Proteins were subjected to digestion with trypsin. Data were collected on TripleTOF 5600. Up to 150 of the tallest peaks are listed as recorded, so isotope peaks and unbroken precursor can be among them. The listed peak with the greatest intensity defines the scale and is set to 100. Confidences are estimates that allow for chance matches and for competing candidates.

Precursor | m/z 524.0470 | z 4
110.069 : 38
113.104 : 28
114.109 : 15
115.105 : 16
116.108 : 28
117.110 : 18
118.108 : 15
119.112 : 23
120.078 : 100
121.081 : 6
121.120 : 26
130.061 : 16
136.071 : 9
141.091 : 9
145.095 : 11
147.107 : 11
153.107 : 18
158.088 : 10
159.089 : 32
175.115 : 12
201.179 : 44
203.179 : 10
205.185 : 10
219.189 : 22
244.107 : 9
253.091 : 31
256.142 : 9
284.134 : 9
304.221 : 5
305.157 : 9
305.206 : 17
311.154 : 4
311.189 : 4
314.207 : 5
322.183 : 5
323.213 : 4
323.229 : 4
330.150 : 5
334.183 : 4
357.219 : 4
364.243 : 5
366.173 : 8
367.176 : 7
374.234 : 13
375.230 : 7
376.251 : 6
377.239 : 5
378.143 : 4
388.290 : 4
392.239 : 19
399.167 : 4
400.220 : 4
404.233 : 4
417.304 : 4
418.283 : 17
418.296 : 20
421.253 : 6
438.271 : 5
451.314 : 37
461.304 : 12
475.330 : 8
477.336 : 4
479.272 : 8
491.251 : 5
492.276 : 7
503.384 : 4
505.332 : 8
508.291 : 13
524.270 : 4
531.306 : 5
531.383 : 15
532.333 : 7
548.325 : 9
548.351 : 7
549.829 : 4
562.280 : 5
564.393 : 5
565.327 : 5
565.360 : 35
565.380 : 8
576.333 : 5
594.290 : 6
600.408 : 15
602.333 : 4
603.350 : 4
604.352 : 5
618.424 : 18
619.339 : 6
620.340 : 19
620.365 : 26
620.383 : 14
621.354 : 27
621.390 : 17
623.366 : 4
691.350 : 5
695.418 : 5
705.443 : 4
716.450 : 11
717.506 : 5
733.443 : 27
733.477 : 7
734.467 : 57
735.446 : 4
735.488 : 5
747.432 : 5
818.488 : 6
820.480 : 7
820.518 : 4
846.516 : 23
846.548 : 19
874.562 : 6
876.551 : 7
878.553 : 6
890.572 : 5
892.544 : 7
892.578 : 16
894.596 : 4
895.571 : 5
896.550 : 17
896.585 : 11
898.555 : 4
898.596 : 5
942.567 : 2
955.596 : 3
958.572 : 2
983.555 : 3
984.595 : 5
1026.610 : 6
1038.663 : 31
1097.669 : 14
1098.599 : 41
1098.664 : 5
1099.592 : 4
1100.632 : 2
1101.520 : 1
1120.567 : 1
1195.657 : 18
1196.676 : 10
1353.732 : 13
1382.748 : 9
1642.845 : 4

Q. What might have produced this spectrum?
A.
* [+304.2054]-SLDILHDPWFNK[+304.2054] (confidence 0.99)

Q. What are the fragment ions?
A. y1 at 451.314, y2 at 565.360, b1 at 392.239, b2 at 505.332, b3 at 620.365, b4 at 733.443, b5 at 846.516, b7 at 1098.599, b8 at 1195.657, b11 at 1642.845, y2-NH3 at 548.325, b3-H2O at 602.333, a1 at 364.243, a2 at 477.336, a4 at 705.443, internal LHD at 366.173, internal DPW at 399.167, imm(H) at 110.069, imm(W) at 159.089, reporter at 113.104, reporter at 114.109, reporter at 115.105, reporter at 116.108, reporter at 117.110, reporter at 118.108, reporter at 119.112, reporter at 121.120

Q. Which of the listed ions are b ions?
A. b1, b2, b3, b4, b5, b7, b8 and b11.